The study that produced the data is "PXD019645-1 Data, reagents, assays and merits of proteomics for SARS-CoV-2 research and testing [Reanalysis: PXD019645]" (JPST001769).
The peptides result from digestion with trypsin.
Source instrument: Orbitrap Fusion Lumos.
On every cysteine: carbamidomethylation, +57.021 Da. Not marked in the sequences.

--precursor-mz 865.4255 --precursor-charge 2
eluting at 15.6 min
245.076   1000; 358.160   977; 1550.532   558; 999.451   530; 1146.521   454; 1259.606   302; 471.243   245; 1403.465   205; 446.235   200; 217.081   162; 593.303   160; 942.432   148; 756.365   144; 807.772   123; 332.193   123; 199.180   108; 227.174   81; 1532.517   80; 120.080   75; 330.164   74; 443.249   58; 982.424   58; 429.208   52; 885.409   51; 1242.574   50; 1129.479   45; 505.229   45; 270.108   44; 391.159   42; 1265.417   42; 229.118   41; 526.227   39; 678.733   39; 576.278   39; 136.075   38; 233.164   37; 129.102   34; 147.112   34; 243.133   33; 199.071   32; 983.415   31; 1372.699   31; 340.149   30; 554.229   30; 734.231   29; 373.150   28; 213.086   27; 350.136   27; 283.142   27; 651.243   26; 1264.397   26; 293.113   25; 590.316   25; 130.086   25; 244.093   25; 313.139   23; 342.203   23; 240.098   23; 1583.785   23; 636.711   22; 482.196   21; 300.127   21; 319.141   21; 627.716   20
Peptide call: DELILFGGEYFNGQK, 99%
Molecular formula: C80H116N18O25
Calculated monoisotopic mass: 1728.8359 Da
Precursor neutral mass: 1728.836 Da
Order not shown by the fragments: D1-E2, G13-Q14
Peak assignments:
| m/z | ion |
|---|---|
| 147.112 | y1 |
| 332.193 | y3 |
| 446.235 | y4 |
| 593.303 | y5 |
| 756.365 | y6 |
| 885.409 | y7 |
| 942.432 | y8 |
| 999.451 | y9 |
| 1146.521 | y10 |
| 1259.606 | y11 |
| 1372.699 | y12 |
| 245.076 | b2 |
| 358.160 | b3 |
| 471.243 | b4 |
| 129.102 | y1-H2O |
| 130.086 | y1-NH3 |
| 429.208 | y4-NH3 |
| 576.278 | y5-NH3 |
| 982.424 | y9-NH3 |
| 1242.574 | y11-NH3 |
| 340.149 | b3-H2O |
| 217.081 | a2 |
| 330.164 | a3 |
| 443.249 | a4 |
| 199.180 | internal LI-CO |
| 227.174 | internal LI |
| 243.133 | internal EL |
| 244.093 | internal GGE |
| 293.113 | internal EY |
| 319.141 | internal FNG |
| 350.136 | internal GEY |
| 391.159 | internal FGGE |
| 120.080 | immonium F |
| 136.075 | immonium Y |